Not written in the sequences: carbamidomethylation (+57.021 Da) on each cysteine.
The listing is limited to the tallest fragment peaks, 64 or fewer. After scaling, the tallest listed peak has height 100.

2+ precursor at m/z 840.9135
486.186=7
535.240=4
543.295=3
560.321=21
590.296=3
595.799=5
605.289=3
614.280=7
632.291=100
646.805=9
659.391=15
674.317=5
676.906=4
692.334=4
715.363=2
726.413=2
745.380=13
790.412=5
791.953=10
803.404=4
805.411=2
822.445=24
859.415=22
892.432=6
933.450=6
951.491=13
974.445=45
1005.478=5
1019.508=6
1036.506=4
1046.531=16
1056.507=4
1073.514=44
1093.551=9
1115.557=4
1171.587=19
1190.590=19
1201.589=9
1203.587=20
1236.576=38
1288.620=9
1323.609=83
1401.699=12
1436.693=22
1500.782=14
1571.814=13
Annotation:
535.240  y5
632.291  y6 +P
745.380  y7 +L
859.415  y8 +N
974.445  y9 +D
1073.514  y10 +V
1236.576  y11 +Y
1323.609  y12 +S
1436.693  y13 +I
614.280  y6-18
590.296  b5-18
486.186  PSGDE internal
Proposed peptide: MLISYVDNLPSGDEK
ID confidence: 99%
Species: Arabidopsis thaliana
Neutral mass: 1679.812 Da
Probably co-isolated: GM(+15.99)VDSVFQAPM(+15.99)GTGTHHAVLSSYEYVSQGLR [z=4] - y7 822.445, y8 951.491, y10 1201.589, y11 1288.620, y12 1401.699, y13 1500.782, y14 1571.814

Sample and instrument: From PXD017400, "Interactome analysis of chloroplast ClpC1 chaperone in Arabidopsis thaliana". Origin (species): Arabidopsis thaliana. enzyme=trypsin. Data acquired on Q Exactive.